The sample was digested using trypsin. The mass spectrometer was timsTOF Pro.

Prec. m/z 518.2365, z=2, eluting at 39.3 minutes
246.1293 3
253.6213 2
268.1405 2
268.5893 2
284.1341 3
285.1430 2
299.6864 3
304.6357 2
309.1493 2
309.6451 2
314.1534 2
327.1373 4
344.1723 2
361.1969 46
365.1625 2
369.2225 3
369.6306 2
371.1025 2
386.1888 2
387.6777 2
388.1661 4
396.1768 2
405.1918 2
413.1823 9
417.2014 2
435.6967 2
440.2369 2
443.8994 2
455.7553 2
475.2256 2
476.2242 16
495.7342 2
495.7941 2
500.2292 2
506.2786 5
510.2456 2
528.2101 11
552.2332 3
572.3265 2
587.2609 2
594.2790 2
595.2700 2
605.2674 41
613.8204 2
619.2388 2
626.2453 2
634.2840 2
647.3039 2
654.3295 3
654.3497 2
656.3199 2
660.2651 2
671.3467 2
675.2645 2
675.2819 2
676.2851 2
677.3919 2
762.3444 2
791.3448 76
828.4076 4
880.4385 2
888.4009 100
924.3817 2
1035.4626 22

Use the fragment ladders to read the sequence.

The 2+ precursor ion, m/z 518.2365, has neutral mass 1034.458 Da.

y series from the C-terminal end, starting value H2O + H+ (19.018):
y2 361.1969: +342.1791 = a mass that would fit R + W
y3 476.2242: +115.0273 = D
y4 605.2674: +129.0432 = E
y5 791.3448: +186.0774 = W
y6 888.4009: +97.0561 = P
Interval from the last y ion to the full peptide (MH+): 147.06 = F

Combined: FPWED[342.1791 Da]. These steps give only the mass of each gap.

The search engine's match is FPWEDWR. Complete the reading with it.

WR weighs 342.180, for the gap of 342.1791.
Total: 1034.461 Da calculated, 1034.458 Da from the precursor.

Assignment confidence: 0.99
Fragment ions:
344.17 y2-NH3
361.20 y2
396.18 y5 2+
413.18 PWE internal
435.70 y6-H2O 2+
476.22 y3
528.21 PWED internal
587.26 y4-H2O
605.27 y4
675.28 b5
791.34 y5
888.40 y6
1035.46 parent